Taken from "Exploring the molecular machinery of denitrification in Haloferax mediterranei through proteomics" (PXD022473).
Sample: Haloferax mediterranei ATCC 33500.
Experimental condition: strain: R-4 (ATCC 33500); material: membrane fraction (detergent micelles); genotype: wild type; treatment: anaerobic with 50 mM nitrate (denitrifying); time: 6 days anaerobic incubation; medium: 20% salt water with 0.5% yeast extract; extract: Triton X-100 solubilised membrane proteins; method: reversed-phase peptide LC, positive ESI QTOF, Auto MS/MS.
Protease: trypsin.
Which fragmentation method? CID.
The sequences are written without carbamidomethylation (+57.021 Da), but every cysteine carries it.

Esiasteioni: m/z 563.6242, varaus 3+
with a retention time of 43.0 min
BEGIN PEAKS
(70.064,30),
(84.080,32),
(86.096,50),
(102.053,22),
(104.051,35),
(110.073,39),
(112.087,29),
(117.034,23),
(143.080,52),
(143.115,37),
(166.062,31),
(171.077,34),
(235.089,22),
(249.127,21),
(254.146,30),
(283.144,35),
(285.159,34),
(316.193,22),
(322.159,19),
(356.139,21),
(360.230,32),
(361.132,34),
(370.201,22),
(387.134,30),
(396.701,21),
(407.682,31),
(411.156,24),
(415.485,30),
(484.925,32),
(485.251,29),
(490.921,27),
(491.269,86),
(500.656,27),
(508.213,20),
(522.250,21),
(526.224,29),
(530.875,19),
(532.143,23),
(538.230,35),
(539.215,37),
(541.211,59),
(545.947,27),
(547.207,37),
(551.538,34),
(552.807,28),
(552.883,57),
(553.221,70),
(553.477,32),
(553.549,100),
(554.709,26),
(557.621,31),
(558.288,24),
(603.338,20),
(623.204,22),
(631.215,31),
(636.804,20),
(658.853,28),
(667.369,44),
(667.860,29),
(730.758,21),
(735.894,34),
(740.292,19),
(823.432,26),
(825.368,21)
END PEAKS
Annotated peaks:
84.080 imm K-NH3
86.096 imm L/I
102.053 imm E
104.051 imm M
110.073 imm H
112.087 imm R-NH3
316.193 y5^2
356.139 b3
541.211 b5
557.621 precursor-H2O^3
603.338 y10^2
658.853 y11-NH3^2
667.369 y11^2
735.894 y12^2
Leading candidate: SMHQGIEFQKQVTR - 0.90
Molecular formula: C72H117N23O22S; Monoisotopic mass: 1687.8464 Da; Share of listed intensity explained: 23%; Bonds covered: 5 of 13; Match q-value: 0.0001; Protein's organism: Haloferax mediterranei; Precursor neutral mass: 1687.851 Da; Residues the ladder does not order: S1-M2, I6-Q9, K10-R14